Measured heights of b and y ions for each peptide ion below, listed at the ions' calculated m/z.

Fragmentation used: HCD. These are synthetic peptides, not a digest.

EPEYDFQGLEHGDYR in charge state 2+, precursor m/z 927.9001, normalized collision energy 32
    175.119 : 8 [y1]
    227.103 : 9 [b2]
    338.182 : 100 [y2]
    356.145 : 4 [b3]
    453.209 : 4 [y3]
    473.723 : 1 [y8(2+)]
    510.231 : 19 [y4]
    611.286 : 12 [y10(2+)]
    647.290 : 38 [y5]
    668.799 : 5 [y11(2+)]
    750.331 : 9 [y12(2+)]
    759.313 : 1 [b13(2+)]
    776.332 : 27 [y6]
    814.852 : 4 [y13(2+)]
    863.379 : 13 [y14(2+)]
    889.416 : 10 [y7]
    946.438 : 71 [y8]
    1074.496 : 28 [y9]
    1221.565 : 41 [y10]
    1336.592 : 29 [y11]
    1499.655 : 19 [y12]
    1517.618 : 4 [b13]
    1628.698 : 7 [y13]

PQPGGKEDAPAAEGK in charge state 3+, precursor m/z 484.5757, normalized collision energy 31
    147.113 : 3 [y1]
    204.134 : 14 [y2]
    226.119 : 47 [b2]
    283.158 : 1 [b6(2+)]
    286.656 : 8 [y6(2+)]
    323.171 : 1 [b3]
    333.177 : 4 [y3]
    347.680 : 1 [b7(2+)]
    380.193 : 1 [b4]
    404.214 : 4 [y4]
    405.193 : 1 [b8(2+)]
    437.214 : 1 [b5]
    440.712 : 1 [b9(2+)]
    444.209 : 1 [y9(2+)]
    475.251 : 3 [y5]
    508.256 : 1 [y10(2+)]
    524.757 : 1 [b11(2+)]
    536.767 : 3 [y11(2+)]
    560.275 : 1 [b12(2+)]
    565.278 : 7 [y12(2+)]
    572.304 : 18 [y6]
    613.804 : 100 [y13(2+)]
    643.341 : 7 [y7]
    677.833 : 1 [y14(2+)]
    694.352 : 1 [b7]
    758.368 : 5 [y8]
    880.416 : 1 [b9]
    887.411 : 5 [y9]
    1015.505 : 1 [y10]
    1072.527 : 1 [y11]
    1129.548 : 1 [y12]

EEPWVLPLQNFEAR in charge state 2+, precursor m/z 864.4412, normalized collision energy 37
    175.119 : 5 [y1]
    246.156 : 9 [y2]
    259.092 : 8 [b2]
    356.145 : 2 [b3]
    375.199 : 1 [y3]
    487.756 : 2 [y8(2+)]
    522.267 : 3 [y4]
    542.225 : 2 [b4]
    544.298 : 1 [y9(2+)]
    636.310 : 3 [y5]
    641.293 : 3 [b5]
    754.377 : 1 [b6]
    764.369 : 4 [y6]
    877.453 : 4 [y7]
    974.505 : 100 [y8]
    1087.589 : 46 [y9]
    1186.658 : 21 [y10]
    1372.737 : 5 [y11]
    1469.790 : 3 [y12]

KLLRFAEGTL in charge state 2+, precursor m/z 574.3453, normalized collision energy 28
    132.102 : 31 [y1]
    233.150 : 29 [y2]
    242.186 : 7 [b2]
    290.171 : 6 [y3]
    355.270 : 2 [b3]
    365.242 : 3 [b6(2+)]
    419.214 : 3 [y4]
    429.763 : 23 [b7(2+)]
    458.274 : 17 [b8(2+)]
    508.798 : 100 [b9(2+)]
    511.371 : 9 [b4]
    658.440 : 4 [b5]
    729.477 : 16 [b6]
    793.420 : 12 [y7]
    858.520 : 35 [b7]
    906.504 : 59 [y8]
    915.541 : 33 [b8]
    1016.589 : 22 [b9]
    1019.588 : 45 [y9]

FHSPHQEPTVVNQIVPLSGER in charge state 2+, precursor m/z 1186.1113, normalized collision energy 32
    175.119 : 13 [y1]
    285.135 : 26 [b2]
    361.183 : 5 [y3]
    372.167 : 26 [b3]
    448.215 : 9 [y4]
    469.219 : 3 [b4]
    561.299 : 1 [y5]
    606.278 : 10 [b5]
    658.352 : 100 [y6]
    687.333 : 1 [b12(2+)]
    734.337 : 15 [b6]
    751.363 : 2 [b13(2+)]
    754.925 : 2 [y14(2+)]
    757.420 : 22 [y7]
    863.379 : 34 [b7]
    870.504 : 6 [y8]
    883.476 : 2 [y16(2+)]
    952.005 : 34 [y17(2+)]
    998.563 : 8 [y9]
    1000.532 : 48 [y18(2+)]
    1044.048 : 15 [y19(2+)]
    1061.480 : 2 [b9]
    1112.606 : 26 [y10]
    1160.548 : 6 [b10]
    1211.674 : 19 [y11]
    1259.617 : 6 [b11]
    1310.743 : 5 [y12]
    1373.660 : 2 [b12]
    1411.790 : 4 [y13]
    1501.718 : 3 [b13]
    1508.843 : 74 [y14]
    1614.802 : 5 [b14]
    1637.886 : 24 [y15]
    1713.871 : 12 [b15]
    1765.944 : 12 [y16]
    1903.003 : 5 [y17]

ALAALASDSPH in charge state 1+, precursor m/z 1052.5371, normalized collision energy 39
    156.077 : 100 [y1]
    185.128 : 51 [b2]
    253.130 : 70 [y2]
    256.166 : 87 [b3]
    327.203 : 47 [b4]
    340.162 : 9 [y3]
    440.287 : 5 [b5]
    455.188 : 6 [y4]
    542.221 : 9 [y5]
    613.258 : 5 [y6]

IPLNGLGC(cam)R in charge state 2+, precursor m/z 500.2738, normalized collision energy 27
    175.119 : 2 [y1]
    211.144 : 34 [b2]
    324.228 : 6 [b3]
    335.150 : 1 [y2]
    338.663 : 1 [y6(2+)]
    392.171 : 7 [y3]
    395.205 : 1 [y7(2+)]
    438.271 : 2 [b4]
    443.732 : 100 [y8(2+)]
    495.293 : 2 [b5]
    505.255 : 4 [y4]
    562.277 : 29 [y5]
    608.377 : 1 [b6]
    676.320 : 20 [y6]
    789.404 : 17 [y7]
    886.456 : 11 [y8]